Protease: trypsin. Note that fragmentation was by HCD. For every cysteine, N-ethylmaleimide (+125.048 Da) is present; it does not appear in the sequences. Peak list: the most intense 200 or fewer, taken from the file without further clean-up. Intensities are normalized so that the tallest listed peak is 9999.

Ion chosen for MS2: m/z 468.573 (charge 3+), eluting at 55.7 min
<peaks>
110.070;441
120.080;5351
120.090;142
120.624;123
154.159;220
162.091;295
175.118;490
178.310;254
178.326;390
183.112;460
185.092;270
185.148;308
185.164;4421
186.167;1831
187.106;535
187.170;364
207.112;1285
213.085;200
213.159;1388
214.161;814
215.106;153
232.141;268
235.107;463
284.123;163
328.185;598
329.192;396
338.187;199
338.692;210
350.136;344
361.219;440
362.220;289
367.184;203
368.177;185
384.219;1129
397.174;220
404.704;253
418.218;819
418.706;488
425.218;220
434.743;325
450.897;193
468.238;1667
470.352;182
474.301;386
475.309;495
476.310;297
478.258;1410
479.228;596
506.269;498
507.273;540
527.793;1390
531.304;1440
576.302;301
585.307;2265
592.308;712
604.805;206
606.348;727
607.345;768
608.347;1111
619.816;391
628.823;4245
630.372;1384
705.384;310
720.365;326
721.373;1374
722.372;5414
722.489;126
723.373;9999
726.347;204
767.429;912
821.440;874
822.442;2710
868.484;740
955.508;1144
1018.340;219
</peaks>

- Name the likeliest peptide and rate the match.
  {"FSDVSTHVLWGR": "very high"}

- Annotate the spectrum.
  110.070 [H immonium], 120.080 [F immonium], 175.118 [y1], 207.112 [a2], 232.141 [y2], 235.107 [b2], 350.136 [b3], 384.219 [y6++], 418.218 [y3], 434.743 [y7++], 478.258 [y8++], 527.793 [y9++], 531.304 [y4], 576.302 [y10-H2O++], 585.307 [y10++], 619.816 [y11-H2O++], 628.823 [y11++], 630.372 [y5], 767.429 [y6], 868.484 [y7], 955.508 [y8]

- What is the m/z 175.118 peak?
  Peak at m/z 175.118, assigned y1: the last residue (R), charge 1+.